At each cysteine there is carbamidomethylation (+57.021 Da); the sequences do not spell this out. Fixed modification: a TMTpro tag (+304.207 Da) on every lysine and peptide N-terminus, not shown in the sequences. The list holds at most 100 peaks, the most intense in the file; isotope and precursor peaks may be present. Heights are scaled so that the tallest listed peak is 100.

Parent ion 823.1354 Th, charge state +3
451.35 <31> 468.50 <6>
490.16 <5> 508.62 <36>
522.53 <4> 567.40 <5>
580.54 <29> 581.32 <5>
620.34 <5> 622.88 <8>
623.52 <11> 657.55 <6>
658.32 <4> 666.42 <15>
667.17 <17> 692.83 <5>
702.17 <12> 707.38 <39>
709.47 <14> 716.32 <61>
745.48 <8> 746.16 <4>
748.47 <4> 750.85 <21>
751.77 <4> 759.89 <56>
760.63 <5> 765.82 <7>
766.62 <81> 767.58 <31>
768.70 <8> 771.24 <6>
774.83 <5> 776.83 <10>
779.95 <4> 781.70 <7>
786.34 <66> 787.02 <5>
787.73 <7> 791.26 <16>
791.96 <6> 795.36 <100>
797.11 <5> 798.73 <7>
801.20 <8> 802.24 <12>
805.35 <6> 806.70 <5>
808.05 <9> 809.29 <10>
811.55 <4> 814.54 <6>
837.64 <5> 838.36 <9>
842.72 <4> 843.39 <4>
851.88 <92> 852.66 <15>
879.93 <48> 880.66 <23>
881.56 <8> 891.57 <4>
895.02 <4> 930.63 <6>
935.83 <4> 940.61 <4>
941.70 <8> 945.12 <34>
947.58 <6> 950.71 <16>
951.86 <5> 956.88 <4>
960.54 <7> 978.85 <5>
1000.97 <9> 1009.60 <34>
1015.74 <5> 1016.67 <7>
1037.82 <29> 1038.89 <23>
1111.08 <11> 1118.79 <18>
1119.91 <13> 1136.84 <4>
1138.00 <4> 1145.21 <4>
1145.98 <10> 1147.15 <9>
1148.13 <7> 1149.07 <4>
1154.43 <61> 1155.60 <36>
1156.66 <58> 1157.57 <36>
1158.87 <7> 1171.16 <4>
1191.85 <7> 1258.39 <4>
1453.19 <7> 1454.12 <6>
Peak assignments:
| m/z | ion |
|---|---|
| 451.35 | y1 |
| 468.50 | b1 |
| 508.62 | b3(2+) |
| 580.54 | y2 |
| 666.42 | b6(2+) |
| 709.47 | y3 |
| 716.32 | b7(2+) |
| 750.85 | b8-18(2+) |
| 759.89 | b8(2+) |
| 766.62 | y4 |
| 767.58 | y4+i |
| 786.34 | b9-18(2+) |
| 795.36 | b9(2+) |
| 851.88 | b10(2+) |
| 879.93 | y5 or b11(2+) |
| 950.71 | y6 |
| 951.86 | y6+i |
| 1000.97 | y13(2+) |
| 1015.74 | b3 |
| 1037.82 | y7 |
| 1038.89 | y7+i |
| 1118.79 | y8-18 |
| 1119.91 | y8-18+i |
| 1136.84 | y8 |
| 1138.00 | y8+i |
Suggested sequence: YKDTQSVSAIGEEK
Match confidence: 99%
Modified residues: only the fixed ones
Chemical formula: C90[13C]21H182N20[15N]6O35
Error: +2.3 ppm
Protein match: RNA-binding protein 28 (RBM28, Q9NW13)
Protein positions: 195-208
Precursor neutral mass: 2466.384 Da

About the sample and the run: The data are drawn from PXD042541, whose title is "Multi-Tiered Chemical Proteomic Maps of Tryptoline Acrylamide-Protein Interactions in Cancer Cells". The analysed material came from Homo sapiens. Digestion was done with trypsin. The technique used to fragment the peptides was CID. MS2 resolution: low (0.5 m/z tolerance).